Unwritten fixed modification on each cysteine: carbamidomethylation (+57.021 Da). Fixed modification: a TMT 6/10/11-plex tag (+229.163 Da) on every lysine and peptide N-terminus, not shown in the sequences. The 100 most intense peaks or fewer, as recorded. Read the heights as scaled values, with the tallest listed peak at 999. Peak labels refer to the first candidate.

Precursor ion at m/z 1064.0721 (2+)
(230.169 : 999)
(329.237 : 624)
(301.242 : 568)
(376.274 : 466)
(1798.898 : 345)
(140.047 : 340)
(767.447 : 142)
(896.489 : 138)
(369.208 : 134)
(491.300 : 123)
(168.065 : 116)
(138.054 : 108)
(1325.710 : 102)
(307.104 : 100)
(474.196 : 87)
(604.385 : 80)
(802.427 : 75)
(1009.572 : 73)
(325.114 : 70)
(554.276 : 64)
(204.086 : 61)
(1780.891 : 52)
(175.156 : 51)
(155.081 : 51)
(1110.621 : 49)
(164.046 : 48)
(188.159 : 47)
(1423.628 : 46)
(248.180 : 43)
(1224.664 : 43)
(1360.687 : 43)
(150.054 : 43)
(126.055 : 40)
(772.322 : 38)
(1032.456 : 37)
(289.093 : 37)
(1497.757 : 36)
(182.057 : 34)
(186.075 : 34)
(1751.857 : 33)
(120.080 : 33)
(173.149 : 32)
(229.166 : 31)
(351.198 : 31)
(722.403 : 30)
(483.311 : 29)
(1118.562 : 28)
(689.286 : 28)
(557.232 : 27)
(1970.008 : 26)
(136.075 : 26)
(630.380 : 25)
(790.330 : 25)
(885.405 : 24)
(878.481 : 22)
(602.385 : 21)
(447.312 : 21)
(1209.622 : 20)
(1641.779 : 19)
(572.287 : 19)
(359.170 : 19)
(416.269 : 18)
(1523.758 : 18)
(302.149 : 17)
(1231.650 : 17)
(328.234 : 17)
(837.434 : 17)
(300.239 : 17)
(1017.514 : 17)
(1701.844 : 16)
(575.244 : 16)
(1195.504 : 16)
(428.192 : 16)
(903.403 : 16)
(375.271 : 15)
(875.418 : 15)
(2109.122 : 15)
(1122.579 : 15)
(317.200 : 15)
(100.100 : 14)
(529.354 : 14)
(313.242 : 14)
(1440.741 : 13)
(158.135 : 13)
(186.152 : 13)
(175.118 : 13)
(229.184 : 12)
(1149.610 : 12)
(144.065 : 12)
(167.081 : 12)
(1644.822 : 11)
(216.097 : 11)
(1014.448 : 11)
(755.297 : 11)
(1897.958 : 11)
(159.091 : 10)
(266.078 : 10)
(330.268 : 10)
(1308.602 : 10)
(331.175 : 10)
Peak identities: 376.274 (y1+ +K), 491.300 (y2+ +D), 604.385 (y3+ +L), 767.447 (y4+ +Y), 896.489 (y5+ +E), 1009.572 (y6+ +I), 1110.621 (y7+ +T), 1224.664 (y8+ +N), 1325.710 (y9+ +T), 1440.741 (y10+ +D), 1497.757 (y11+ +G), 1644.822 (y12+ +F), 1701.844 (y13+ +G), 1798.898 (y14+ +P), 329.237 (b1+ +V), 483.311 (b3+ +PG), 630.380 (b4+ +F), 802.427 (b6+ +GD), 1017.514 (b8+ +TN), 1118.562 (b9+ +T), 1231.650 (b10+ +I), 1360.687 (b11+ +E), 1523.758 (b12+ +Y), 1751.857 (b14+ +LD), 878.481 (y5-H2O+), 1780.891 (y14-H2O+), 301.242 (a1+), 602.385 (a4+), 155.081 (int(PG)), 216.097 (int(TN)), 302.149 (int(PGF)), 359.170 (int(PGFG)), 474.196 (int(PGFGD)), 575.244 (int(PGFGDT)), 120.080 (imm(F)), 136.075 (imm(Y)), 230.169 (tag ion)
Peptide candidates:
  VPGFGDTNTIEYLDK 0.99
Matched intensity: 67%; Bond coverage: 14 of 14; Protein's organism: Nematostella vectensis; Observed mass: 2126.130 Da; Residues whose order the peaks leave open: none

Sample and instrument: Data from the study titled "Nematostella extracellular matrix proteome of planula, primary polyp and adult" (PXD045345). Sample: Nematostella vectensis. Sample details: material: decellularized mesoglea (extracellular matrix). The protease here was trypsin. The data come from Q Exactive.